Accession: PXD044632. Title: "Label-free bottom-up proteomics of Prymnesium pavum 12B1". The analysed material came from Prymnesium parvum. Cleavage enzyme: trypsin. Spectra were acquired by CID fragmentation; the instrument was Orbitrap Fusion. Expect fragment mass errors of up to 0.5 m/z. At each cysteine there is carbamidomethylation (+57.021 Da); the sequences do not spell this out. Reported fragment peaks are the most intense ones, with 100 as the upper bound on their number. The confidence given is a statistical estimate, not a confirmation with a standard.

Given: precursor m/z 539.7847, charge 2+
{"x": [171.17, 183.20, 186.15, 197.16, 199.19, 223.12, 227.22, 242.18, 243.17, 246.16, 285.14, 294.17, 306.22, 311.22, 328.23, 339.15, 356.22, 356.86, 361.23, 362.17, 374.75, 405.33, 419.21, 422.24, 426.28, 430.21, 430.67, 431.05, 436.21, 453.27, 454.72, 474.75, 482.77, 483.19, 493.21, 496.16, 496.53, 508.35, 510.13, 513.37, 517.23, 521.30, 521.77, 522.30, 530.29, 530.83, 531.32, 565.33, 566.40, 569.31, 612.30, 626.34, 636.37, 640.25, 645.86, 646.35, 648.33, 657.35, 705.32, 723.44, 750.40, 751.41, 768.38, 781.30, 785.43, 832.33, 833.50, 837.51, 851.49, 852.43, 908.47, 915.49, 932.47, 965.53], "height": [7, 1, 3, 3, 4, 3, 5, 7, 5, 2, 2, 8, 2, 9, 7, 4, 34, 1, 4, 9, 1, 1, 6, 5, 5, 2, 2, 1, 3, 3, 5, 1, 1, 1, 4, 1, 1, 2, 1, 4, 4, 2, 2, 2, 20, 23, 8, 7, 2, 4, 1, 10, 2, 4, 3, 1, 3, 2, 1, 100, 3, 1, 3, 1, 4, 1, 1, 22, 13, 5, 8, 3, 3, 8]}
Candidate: LGANPGFQFK
ID confidence: 0.99
Also possible: n/a
Elemental formula: C51H75N13O13
Calculated mass: 1077.5607 Da
Error: -5.4 ppm
Cleavages seen: 9 of 9
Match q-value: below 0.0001
Organism: Prymnesium parvum
Measured neutral mass: 1077.555 Da
Residues whose order the peaks leave open: none
Peak assignments: 171.17 [b2], 242.18 [b3], 294.17 [y2], 328.23 [a4], 339.15 [b4-NH3], 356.22 [b4], 362.17 [y6++], 419.21 [y7++], 422.24 [y3], 436.21 [b5-NH3], 453.27 [b5], 454.72 [y8++], 493.21 [b6-NH3], 530.83 [prec-H2O++], 569.31 [y4], 626.34 [y5], 640.25 [b7-NH3], 657.35 [b7], 723.44 [y6], 768.38 [b8-NH3], 785.43 [b8], 837.51 [y7], 908.47 [y8], 915.49 [b9-NH3], 932.47 [b9], 965.53 [y9]